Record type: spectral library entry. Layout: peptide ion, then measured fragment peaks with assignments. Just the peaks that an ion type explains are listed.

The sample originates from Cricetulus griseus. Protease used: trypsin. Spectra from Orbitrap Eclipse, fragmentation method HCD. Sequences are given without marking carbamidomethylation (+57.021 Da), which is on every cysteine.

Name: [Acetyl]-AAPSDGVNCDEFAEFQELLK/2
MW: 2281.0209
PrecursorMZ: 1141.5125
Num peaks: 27
185.0914 94 b2
260.1971 205 y2
282.1087 157 int. PSD-H2O
300.1190 351 int. PSD
357.1398 549 int. PSDG
373.2795 197 y3
456.2086 315 int. PSDGV
502.3235 136 y4
541.2231 167 b6
570.2518 115 int. PSDGVN
630.3761 204 y5
777.4446 383 y6
906.4955 304 y7
977.5249 338 y8
1040.4705 115 y18-H2O(2+)
1040.9741 222 y18-NH3(2+)
1049.4803 631 y18(2+)
1049.9751 999 y18(2+) 13C
1076.4739 106 y19-NH3(2+)
1084.9990 198 y19(2+)
1124.5907 286 y9
1253.6423 164 y10
1368.6650 228 y11
1528.6952 314 y12
1625.6978 89 y13-NH3
1642.7419 746 y13
1741.8014 80 y14
Confidence: confident